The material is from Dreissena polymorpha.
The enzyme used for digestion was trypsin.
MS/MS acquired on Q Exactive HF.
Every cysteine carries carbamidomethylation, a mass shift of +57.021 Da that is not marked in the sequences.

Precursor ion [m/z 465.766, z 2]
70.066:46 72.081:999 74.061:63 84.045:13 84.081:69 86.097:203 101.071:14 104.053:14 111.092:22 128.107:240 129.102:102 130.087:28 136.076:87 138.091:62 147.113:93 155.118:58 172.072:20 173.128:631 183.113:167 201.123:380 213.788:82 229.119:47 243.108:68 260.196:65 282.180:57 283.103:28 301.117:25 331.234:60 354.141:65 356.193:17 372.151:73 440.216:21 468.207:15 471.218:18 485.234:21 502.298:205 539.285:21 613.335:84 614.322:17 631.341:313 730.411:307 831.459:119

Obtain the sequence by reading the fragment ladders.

The precursor appears at m/z 465.766 with charge 2+; its neutral mass is 929.517 Da.

The y ions, taken from the C-terminus, build up from water plus a proton (19.018):
y1 147.113: +128.095 = K
y2 260.196: +113.083 = L/I
y3 331.234: +71.038 = A
y5 502.298: +171.064 = a gap that fits G + N (order open)
y6 631.341: +129.043 = E
y7 730.411: +99.070 = V
y8 831.459: +101.048 = T
Delta mass, final y ion to intact peptide (MH+): 99.07 = V

These singly charged ions give only part of the sequence: VTVE[gap 171.064]ALK. Each L may be isoleucine.

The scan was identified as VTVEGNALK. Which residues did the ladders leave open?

171.064 Da is GN, whose residues add up to 171.064.
Whole peptide: calculated 929.518 Da, measured 929.517.

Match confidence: 99%
Assignments:
Imm-V	72.08
Imm-T	74.06
Imm-E-H2O	84.05
Imm-K-NH3	84.08
Imm-L/I	86.10
y1-H2O	129.10
y1-NH3	130.09
y1	147.11
GN internal	172.07
a2	173.13
b2-H2O	183.11
b2	201.12
VE internal	229.12
GNA internal	243.11
y2	260.20
b3-H2O	282.18
EGN-H2O internal	283.10
EGN internal	301.12
y3	331.23
GNAL internal	356.19
EGNA internal	372.15
y5	502.30
y6-H2O	613.34
y6	631.34
y7	730.41
y8	831.46